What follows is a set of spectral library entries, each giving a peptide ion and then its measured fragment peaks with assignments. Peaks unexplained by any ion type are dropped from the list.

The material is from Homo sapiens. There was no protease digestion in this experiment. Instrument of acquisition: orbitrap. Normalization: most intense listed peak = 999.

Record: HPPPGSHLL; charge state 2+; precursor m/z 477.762
peak 70.066 / 298 [imm. P]
peak 86.097 / 998 [imm. L/I]
peak 110.072 / 999 [imm. H]
peak 132.102 / 75 [y1]
peak 167.118 / 12 [int PP-CO]
peak 195.113 / 37 [int PP]
peak 235.119 / 587 [b2]
peak 245.186 / 82 [y2]
peak 251.152 / 15 [int HL]
peak 314.163 / 84 [b3-H2O]
peak 339.165 / 13 [int PPGS]
peak 379.174 / 22 [int PGSH]
peak 382.246 / 18 [y3]
peak 436.221 / 17 [int PPPGS]
peak 545.282 / 11 [a6]
peak 555.272 / 109 [b6-H2O]
peak 573.281 / 425 [b6]
peak 589.306 / 25 [int PPGSHL]
peak 623.353 / 196 [y6]
peak 682.344 / 319 [a7]
peak 692.327 / 388 [b7-H2O]
peak 710.334 / 644 [b7]
peak 720.404 / 644 [y7]
peak 805.409 / 39 [b8-H2O]
peak 817.462 / 673 [y8]
peak 823.419 / 106 [b8]
Chance of being right: 0.99

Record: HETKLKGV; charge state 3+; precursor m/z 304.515
peak 72.082 / 999 [imm. V]
peak 74.061 / 70 [imm. T]
peak 84.081 / 632 [imm. K-NH3]
peak 86.097 / 247 [imm. L/I]
peak 102.056 / 17 [imm. E]
peak 110.072 / 643 [imm. H]
peak 118.087 / 120 [y1]
peak 239.115 / 148 [a2]
peak 249.099 / 165 [b2-H2O]
peak 267.109 / 651 [b2]
peak 298.842 / 48 [p-NH3+++]
peak 350.147 / 51 [b3-H2O]
peak 368.157 / 157 [b3]
peak 370.282 / 96 [int KLK]
peak 416.288 / 212 [y4]
peak 472.278 / 26 [int ETKL]
peak 496.254 / 61 [b4]
peak 544.381 / 22 [y5]
peak 581.340 / 79 [a5]
peak 591.325 / 221 [b5-H2O]
peak 609.336 / 184 [b5]
peak 645.431 / 93 [y6]
peak 737.431 / 269 [b6]
peak 756.462 / 69 [y7-H2O]
peak 776.441 / 83 [b7-H2O]
peak 794.452 / 165 [b7]
peak 911.533 / 342 [p]
Chance of being right: 0.99

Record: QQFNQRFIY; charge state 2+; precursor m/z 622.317
peak 86.097 / 560 [imm. L/I]
peak 101.072 / 164 [a1]
peak 120.082 / 653 [imm. F]
peak 136.076 / 357 [imm. Y]
peak 182.082 / 269 [y1]
peak 239.115 / 218 [b2-H2O]
peak 240.098 / 411 [b2-NH3]
peak 257.125 / 104 [b2]
peak 262.118 / 60 [int FN]
peak 285.167 / 18 [int QR]
peak 295.165 / 60 [y2]
peak 386.186 / 39 [b3-H2O]
peak 387.169 / 77 [b3-NH3]
peak 399.209 / 65 [int NQR]
peak 475.239 / 35 [b7++]
peak 500.224 / 17 [b4-H2O]
peak 546.280 / 97 [int FNQR]
peak 598.338 / 140 [y4]
peak 613.811 / 41 [p-NH3++]
peak 629.271 / 31 [b5-NH3]
peak 709.366 / 25 [y5-NH3]
peak 726.389 / 183 [y5]
peak 784.385 / 235 [b6-H2O]
peak 785.371 / 484 [b6-NH3]
peak 802.396 / 23 [b6]
peak 840.441 / 413 [y6]
peak 931.457 / 328 [b7-H2O]
peak 932.437 / 359 [b7-NH3]
peak 949.456 / 21 [b7]
peak 970.485 / 32 [y7-NH3]
peak 987.507 / 999 [y7]
peak 1044.542 / 280 [b8-H2O]
peak 1045.518 / 118 [b8-NH3]
peak 1062.539 / 154 [b8]
peak 1098.547 / 23 [y8-NH3]
peak 1115.566 / 56 [y8]
Chance of being right: 0.99

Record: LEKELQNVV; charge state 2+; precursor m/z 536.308
peak 84.045 / 103 [imm. E-H2O]
peak 84.081 / 162 [imm. K-NH3]
peak 86.097 / 999 [imm. L/I]
peak 87.056 / 126 [imm. N]
peak 101.072 / 87 [imm. Q]
peak 102.056 / 100 [imm. E]
peak 118.087 / 196 [y1]
peak 215.140 / 271 [a2]
peak 217.155 / 69 [y2]
peak 243.134 / 154 [b2]
peak 356.195 / 20 [int LQN]
peak 362.697 / 27 [b6-NH3++]
peak 371.223 / 31 [b3]
peak 428.236 / 89 [b7++]
peak 455.259 / 33 [int LQNV]
peak 482.261 / 42 [b4-H2O]
peak 499.290 / 22 [int KELQ]
peak 500.277 / 43 [b4]
peak 527.304 / 19 [p-H2O++]
peak 741.415 / 147 [b6]
peak 812.455 / 22 [y7-NH3]
peak 829.476 / 49 [y7]
peak 838.423 / 380 [b7-NH3]
peak 855.459 / 312 [b7]
peak 954.510 / 28 [b8]
Chance of being right: 0.98

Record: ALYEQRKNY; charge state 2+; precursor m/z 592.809
peak 84.080 / 32 [imm. K-NH3]
peak 86.097 / 143 [imm. L/I]
peak 136.076 / 286 [imm. Y]
peak 157.134 / 361 [a2]
peak 182.082 / 19 [y1]
peak 185.129 / 144 [b2]
peak 249.161 / 21 [int LY-CO]
peak 265.119 / 25 [int YE-CO]
peak 277.154 / 10 [int LY]
peak 279.098 / 26 [y2-NH3]
peak 293.115 / 33 [int YE]
peak 296.124 / 26 [y2]
peak 348.192 / 23 [b3]
peak 354.694 / 14 [y5++]
peak 410.706 / 12 [y6-NH3++]
peak 413.261 / 11 [int QRK]
peak 424.219 / 14 [y3]
peak 542.305 / 12 [int EQRK]
peak 580.323 / 33 [y4]
peak 691.353 / 36 [y5-NH3]
peak 708.381 / 185 [y5]
peak 819.413 / 129 [y6-H2O]
peak 820.404 / 57 [y6-NH3]
peak 837.423 / 408 [y6]
peak 889.493 / 88 [b7]
peak 983.462 / 138 [y7-NH3]
peak 1000.487 / 999 [y7]
peak 1003.536 / 117 [b8]
peak 1096.536 / 19 [y8-NH3]
peak 1113.571 / 168 [y8]
peak 1184.603 / 687 [p]
Chance of being right: 0.99